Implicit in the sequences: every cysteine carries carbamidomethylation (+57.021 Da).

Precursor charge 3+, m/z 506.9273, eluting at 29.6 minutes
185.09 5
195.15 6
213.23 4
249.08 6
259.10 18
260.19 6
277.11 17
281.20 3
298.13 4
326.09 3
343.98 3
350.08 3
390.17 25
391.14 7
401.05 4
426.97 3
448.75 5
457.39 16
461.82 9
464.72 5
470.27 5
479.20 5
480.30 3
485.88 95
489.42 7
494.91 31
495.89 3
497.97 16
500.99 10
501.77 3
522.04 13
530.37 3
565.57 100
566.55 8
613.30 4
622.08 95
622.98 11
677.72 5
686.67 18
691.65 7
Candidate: M[+15.9949]EISELNRNIQR
Conf.: 99%
Mods: oxidation on M1; Protein match: Keratin, type II cytoskeletal 1b (Krt77, Q6IFZ6); Protein's organism: Mus musculus; Stretches of unproven order: M1-E2, L6-R8, N9-R12
Assigned peaks: 249.08 (a2), 259.10 (b2-H2O), 277.11 (b2), 390.17 (b3), 391.14 (b3 13C), 457.39 (y7²⁺), 500.99 (p-H2O³⁺), 522.04 (y8²⁺), 530.37 (y4), 565.57 (y9²⁺), 622.08 (y10²⁺), 686.67 (y11²⁺ or y5)

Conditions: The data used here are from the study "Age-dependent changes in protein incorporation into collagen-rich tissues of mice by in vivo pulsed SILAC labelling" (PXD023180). Organism: Mus musculus. Conditions of this sample: treatment: pulsed SILAC heavy lysine diet. Proteins were digested with trypsin. Note that fragmentation was by CID. Low-resolution MS/MS; allow 0.5 m/z on fragment masses.